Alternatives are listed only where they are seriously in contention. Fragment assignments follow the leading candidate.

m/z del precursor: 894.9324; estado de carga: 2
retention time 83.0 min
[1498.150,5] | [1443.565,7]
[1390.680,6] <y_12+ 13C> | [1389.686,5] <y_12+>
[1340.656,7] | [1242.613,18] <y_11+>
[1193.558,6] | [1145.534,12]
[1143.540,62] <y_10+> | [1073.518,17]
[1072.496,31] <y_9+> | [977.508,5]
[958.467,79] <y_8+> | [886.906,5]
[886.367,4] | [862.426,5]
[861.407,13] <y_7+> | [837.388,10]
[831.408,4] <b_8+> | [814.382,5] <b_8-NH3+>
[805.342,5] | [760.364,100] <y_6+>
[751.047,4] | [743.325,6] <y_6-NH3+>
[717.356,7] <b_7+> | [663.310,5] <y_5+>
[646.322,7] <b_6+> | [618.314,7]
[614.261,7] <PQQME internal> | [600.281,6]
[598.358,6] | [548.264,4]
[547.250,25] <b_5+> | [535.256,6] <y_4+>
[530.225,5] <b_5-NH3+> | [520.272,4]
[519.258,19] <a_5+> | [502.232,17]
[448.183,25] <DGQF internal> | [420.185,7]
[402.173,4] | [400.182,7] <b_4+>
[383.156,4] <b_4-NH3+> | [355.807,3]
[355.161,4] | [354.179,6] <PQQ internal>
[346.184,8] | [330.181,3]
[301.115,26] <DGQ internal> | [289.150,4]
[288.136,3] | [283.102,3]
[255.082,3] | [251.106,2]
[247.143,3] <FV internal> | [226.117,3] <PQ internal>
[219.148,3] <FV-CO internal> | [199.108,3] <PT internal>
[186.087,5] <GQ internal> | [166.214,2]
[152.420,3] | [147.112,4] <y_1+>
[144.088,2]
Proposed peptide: VDGQFVANPTPQQMEK [firm, 99%]
Formula: C77H121N21O26S
Monoisotopic mass: 1787.8512 Da
Precursor mass error: -0.6 ppm
Matched intensity: 72%
Backbone bonds with an ion: 10 of 15
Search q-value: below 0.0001
Neutral mass: 1787.850 Da
Residues whose order the peaks leave open: V1-Q4, Q13-E15

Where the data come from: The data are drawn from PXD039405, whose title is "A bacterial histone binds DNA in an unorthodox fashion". Sample conditions: organism: Bdellovibrio bacteriovorus; material: cells; extract: whole cell extract; method: Q Exactive, HCD, 120 min gradient. Digestion of the proteins employed trypsin. Ion dissociation was performed by HCD.